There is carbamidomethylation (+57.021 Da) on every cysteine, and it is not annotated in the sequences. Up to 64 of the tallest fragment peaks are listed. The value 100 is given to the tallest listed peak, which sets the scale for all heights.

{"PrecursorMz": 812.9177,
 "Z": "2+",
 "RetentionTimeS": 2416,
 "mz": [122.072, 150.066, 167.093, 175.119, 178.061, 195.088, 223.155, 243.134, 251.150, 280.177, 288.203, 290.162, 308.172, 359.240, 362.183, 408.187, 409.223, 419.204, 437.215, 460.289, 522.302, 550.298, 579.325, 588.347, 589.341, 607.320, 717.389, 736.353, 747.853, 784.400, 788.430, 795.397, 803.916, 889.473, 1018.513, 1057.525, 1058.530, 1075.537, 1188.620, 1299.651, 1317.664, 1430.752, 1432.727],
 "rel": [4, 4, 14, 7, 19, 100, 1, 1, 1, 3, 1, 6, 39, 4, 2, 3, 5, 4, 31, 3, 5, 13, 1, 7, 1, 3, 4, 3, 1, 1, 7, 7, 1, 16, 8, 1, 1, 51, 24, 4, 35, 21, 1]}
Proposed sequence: GHIELGETAEQTAIR
ID confidence: 99%
Mods: none; Calculated mass: 1623.8216 Da; Bond coverage: 14 of 14; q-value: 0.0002; Taxon: Mycobacterium tuberculosis; Residues whose order the peaks leave open: none
Labelled peaks: 167.093 = a2+; 175.119 = y1+; 195.088 = b2+; 223.155 = internal HI-CO; 243.134 = internal IE; 251.150 = internal HI; 280.177 = a3+; 288.203 = y2+; 290.162 = b3-H2O+; 308.172 = b3+; 359.240 = y3+; 409.223 = a4+; 437.215 = b4+; 460.289 = y4+; 522.302 = a5+; 550.298 = b5+; 579.325 = a6+; 588.347 = y5+; 589.341 = y5+ isotope; 607.320 = b6+; 717.389 = y6+; 784.400 = y14++; 788.430 = y7+; 803.916 = prec-H2O++; 889.473 = y8+; 1018.513 = y9+; 1057.525 = y10-H2O+; 1058.530 = y10-H2O+ isotope; 1075.537 = y10+; 1188.620 = y11+; 1299.651 = y12-H2O+; 1317.664 = y12+; 1430.752 = y13+

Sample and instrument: Organism: Mycobacterium tuberculosis TBR27. The sample: material: inner membrane domain fraction; medium: Middlebrook 7H9 with OADC. Protein digestion was performed with trypsin. MS instrument: Q Exactive.